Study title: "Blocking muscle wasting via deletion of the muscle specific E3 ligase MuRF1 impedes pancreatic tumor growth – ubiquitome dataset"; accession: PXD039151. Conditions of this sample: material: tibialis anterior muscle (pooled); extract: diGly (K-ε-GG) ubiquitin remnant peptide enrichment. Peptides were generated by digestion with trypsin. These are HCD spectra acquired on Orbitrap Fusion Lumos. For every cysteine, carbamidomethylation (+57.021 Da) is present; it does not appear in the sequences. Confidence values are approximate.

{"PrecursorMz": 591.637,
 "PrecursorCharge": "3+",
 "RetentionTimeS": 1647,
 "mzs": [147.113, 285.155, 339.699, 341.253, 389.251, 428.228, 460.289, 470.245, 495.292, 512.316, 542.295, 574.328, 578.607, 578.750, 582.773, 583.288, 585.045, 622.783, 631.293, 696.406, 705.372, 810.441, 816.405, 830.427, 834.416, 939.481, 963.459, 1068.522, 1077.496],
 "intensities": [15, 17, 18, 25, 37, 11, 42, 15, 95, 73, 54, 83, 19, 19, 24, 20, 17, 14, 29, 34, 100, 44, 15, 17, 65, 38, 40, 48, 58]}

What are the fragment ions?
147.113 (y1 +K); 389.251 (y2 +K[GG]); 460.289 (y3 +A); 574.328 (y4 +N); 705.372 (y5 +M); 834.416 (y6 +E); 963.459 (y7 +E); 1077.496 (y8 +N); 582.773 (y9++ +S); 631.293 (y10++ +P); 341.253 (b3 +KVL); 512.316 (b5 +GN); 696.406 (b7 +PS); 810.441 (b8 +N); 939.481 (b9 +E); 470.245 (b9++); 1068.522 (b10 +E); 816.405 (y6-H2O); 622.783 (y10-NH3++); 495.292 (b5-NH3); 339.699 (b7-H2O++); 285.155 (internal-LGN)

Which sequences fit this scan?
KVLGNPSNEEMNAK[GG]K
Assignment confidence: 98%

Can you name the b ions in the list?
b3, b5, b7, b8, b9 and b10.

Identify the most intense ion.
The annotation at m/z 705.372 is y5, which stands for the last 5 residues (MNAKK), charge 1+.